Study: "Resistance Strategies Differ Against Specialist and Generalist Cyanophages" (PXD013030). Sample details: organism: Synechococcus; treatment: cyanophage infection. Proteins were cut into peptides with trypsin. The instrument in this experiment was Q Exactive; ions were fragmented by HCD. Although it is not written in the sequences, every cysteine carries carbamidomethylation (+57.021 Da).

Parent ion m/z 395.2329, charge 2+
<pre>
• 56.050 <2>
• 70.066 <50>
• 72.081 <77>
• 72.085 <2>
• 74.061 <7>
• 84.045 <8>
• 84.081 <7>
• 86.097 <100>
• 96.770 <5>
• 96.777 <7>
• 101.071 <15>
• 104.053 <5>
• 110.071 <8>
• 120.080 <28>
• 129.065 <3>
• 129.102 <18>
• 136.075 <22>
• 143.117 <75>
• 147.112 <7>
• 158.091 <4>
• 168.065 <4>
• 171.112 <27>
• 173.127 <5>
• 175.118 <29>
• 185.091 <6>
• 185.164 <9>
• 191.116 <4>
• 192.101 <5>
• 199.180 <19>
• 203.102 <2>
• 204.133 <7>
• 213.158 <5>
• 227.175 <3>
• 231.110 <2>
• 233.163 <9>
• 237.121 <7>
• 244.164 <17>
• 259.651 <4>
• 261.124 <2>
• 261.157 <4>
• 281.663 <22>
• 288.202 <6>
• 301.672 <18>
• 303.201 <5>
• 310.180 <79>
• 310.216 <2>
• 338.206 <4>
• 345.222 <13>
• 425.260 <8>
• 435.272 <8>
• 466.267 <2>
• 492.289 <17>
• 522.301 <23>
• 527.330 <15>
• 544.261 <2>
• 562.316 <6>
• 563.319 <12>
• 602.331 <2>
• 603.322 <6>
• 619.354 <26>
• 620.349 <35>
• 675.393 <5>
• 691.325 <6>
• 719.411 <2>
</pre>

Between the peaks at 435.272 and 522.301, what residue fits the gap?
gap=87.029; residue=serine (S); residue mass=87.032

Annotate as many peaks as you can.
175.118 y1; 288.202 y2; 435.272 y3; 522.301 y4; 619.354 y5; 310.180 y5^2; 171.112 b2; 158.091 y1-NH3; 602.331 y5-NH3; 143.117 a2; 185.091 int PS; 233.163 int FL-CO; 261.157 int FL; 70.066 imm(P); 72.081 imm(V); 86.097 imm(L/I); 120.080 imm(F)

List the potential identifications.
VAPSFLR
Estimated probability: 98%
Runners-up: none found

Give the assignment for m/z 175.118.
The signal at m/z 175.118 is annotated y1: the last residue (R), charge 1+.

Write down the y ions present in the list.
y1, y2, y3, y4 and y5.